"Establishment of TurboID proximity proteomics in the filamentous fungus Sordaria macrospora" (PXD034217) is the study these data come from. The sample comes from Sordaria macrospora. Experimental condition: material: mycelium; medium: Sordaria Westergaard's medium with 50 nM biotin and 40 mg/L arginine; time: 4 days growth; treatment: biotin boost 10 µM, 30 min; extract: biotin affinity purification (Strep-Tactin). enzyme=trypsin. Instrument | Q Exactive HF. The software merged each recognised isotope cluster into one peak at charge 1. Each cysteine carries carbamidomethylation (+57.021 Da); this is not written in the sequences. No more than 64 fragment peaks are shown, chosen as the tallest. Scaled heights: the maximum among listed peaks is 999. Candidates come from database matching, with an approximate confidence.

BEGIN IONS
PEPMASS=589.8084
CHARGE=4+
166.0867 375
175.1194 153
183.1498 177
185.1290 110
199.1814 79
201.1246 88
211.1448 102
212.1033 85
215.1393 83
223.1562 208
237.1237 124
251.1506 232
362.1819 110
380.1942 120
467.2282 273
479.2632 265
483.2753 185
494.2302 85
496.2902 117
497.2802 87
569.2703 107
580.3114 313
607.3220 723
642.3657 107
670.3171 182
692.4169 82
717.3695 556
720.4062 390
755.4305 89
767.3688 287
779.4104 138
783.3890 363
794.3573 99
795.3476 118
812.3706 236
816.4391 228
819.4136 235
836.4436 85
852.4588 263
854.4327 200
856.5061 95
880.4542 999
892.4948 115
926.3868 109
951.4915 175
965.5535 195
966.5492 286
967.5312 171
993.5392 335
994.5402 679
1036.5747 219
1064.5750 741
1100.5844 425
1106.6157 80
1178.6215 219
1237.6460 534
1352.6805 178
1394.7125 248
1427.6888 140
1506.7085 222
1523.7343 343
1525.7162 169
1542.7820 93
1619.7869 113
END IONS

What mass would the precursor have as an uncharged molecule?
Evaluating 4 × (m/z − 1.00728) gives 2355.204 Da.

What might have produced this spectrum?
HIEVQLLGDNHGNIVHLYER [99%]

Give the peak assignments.
880.4542 → b(16)-NH3++
607.3220 → b(5)
717.3695 → y(5)
1237.6460 → y(10)
1100.5844 → y(9)
720.4062 → b(6)
1523.7343 → y(13)
580.3114 → y(4)
467.2282 → y(3)
479.2632 → b(4)
251.1506 → b(2)
816.4391 → y(6)
1506.7085 → y(13)-NH3
1178.6215 → precursor++
223.1562 → a(2)
175.1194 → y(1)
380.1942 → b(3)
1619.7869 → y(14)-NH3
362.1819 → b(3)-H2O